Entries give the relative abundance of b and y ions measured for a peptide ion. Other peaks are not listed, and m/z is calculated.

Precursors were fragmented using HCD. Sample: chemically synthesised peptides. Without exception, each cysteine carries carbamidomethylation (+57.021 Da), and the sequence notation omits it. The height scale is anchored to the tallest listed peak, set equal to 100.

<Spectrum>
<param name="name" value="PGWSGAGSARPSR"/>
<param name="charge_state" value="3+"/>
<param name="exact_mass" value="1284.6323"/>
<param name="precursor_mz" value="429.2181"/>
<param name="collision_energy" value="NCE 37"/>
<peak_mz>155.081 175.119 258.156 262.151 293.675 337.191 341.161 359.204 365.701 401.220 428.193 429.731 473.247 512.752 515.305 556.268 566.286 594.797 673.374 730.395 801.433 858.454 945.486 1024.496</peak_mz>
<h>29 32 2 2 2 3 3 39 9 10 2 35 100 3 1 1 34 87 2 5 2 7 10 1</h>
<annotation>"b2" "y1" "y4^2+" "y2" "y5^2+" "y6^2+" "b3" "y3" "y7^2+" "y8^2+" "b4" "y9^2+" "y10^2+" "b11^2+" "y4" "b12^2+" "y11^2+" "y12^2+" "y6" "y7" "y8" "y9" "y10" "b11"</annotation>
</Spectrum>

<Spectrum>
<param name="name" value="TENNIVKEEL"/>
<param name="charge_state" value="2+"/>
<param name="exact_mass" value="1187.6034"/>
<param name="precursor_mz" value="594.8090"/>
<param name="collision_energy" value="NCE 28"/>
<peak_mz>132.102 231.098 261.145 345.140 390.187 459.183 464.740 479.764 518.282 529.262 572.267 617.350 671.336 730.435 799.431 844.477 928.473 958.520 1057.516 1087.563</peak_mz>
<h>35 81 5 14 6 31 10 3 79 13 37 100 12 29 6 22 25 69 26 4</h>
<annotation>"y1" "b2" "y2" "b3" "y3" "b4" "b8^2+" "y8^2+" "y4" "b9^2+" "b5" "y5" "b6" "y6" "b7" "y7" "b8" "y8" "b9" "y9"</annotation>
</Spectrum>

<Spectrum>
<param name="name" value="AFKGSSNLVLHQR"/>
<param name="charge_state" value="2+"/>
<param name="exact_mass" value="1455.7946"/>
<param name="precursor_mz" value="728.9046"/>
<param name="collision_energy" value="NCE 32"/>
<peak_mz>175.119 219.113 303.178 347.208 404.229 440.236 491.261 553.320 619.852 652.389 692.336 693.386 765.473 879.516 966.548 1053.580 1110.601 1154.632 1238.696</peak_mz>
<h>22 6 11 4 9 26 4 32 67 22 4 15 8 15 25 21 100 5 11</h>
<annotation>"y1" "b2" "y2" "b3" "b4" "y3" "b5" "y4" "y11^2+" "y5" "b7" "y12^2+" "y6" "y7" "y8" "y9" "y10" "b11" "y11"</annotation>
</Spectrum>

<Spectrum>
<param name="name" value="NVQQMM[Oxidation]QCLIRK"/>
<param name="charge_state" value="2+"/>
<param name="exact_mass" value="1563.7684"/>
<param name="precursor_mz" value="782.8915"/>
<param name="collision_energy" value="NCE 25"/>
<peak_mz>147.113 214.119 303.214 342.177 416.298 470.236 529.382 601.276 612.307 676.336 689.413 709.839 725.870 748.312 817.471 964.507 1095.547 1223.606 1262.569 1351.664</peak_mz>
<h>10 26 28 26 12 11 8 7 12 100 12 13 19 13 15 19 35 43 13 30</h>
<annotation>"y1" "b2" "y2" "b3" "y3" "b4" "y4" "b5" "y9^2+" "y10^2+" "y5" "b11^2+" "y11^2+" "b6" "y6" "y7" "y8" "y9" "b10" "y10"</annotation>
</Spectrum>

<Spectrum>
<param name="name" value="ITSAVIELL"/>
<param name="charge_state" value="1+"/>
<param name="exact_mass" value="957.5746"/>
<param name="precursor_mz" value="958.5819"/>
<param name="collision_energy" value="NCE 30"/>
<peak_mz>132.102 215.139 245.186 302.171 373.208 374.229 472.277 487.313 585.361 714.403 827.487</peak_mz>
<h>4 23 14 5 54 5 100 3 23 34 6</h>
<annotation>"y1" "b2" "y2" "b3" "b4" "y3" "b5" "y4" "b6" "b7" "b8"</annotation>
</Spectrum>

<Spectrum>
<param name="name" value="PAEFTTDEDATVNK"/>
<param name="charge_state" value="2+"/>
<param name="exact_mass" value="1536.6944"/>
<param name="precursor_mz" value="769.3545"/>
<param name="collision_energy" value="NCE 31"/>
<peak_mz>147.113 169.097 261.156 298.140 360.224 445.208 446.206 461.272 532.309 546.256 547.254 647.336 762.330 776.378 891.405 992.453 1006.400 1077.437 1093.501 1178.485 1240.569 1277.553 1369.612 1440.649</peak_mz>
<h>14 90 47 100 18 23 3 22 23 8 2 14 9 16 23 34 8 4 45 2 28 1 19 15</h>
<annotation>"y1" "b2" "y2" "b3" "y3" "b4" "y8^2+" "y4" "y5" "b5" "y10^2+" "y6" "b7" "y7" "y8" "y9" "b9" "b10" "y10" "b11" "y11" "b12" "y12" "y13"</annotation>
</Spectrum>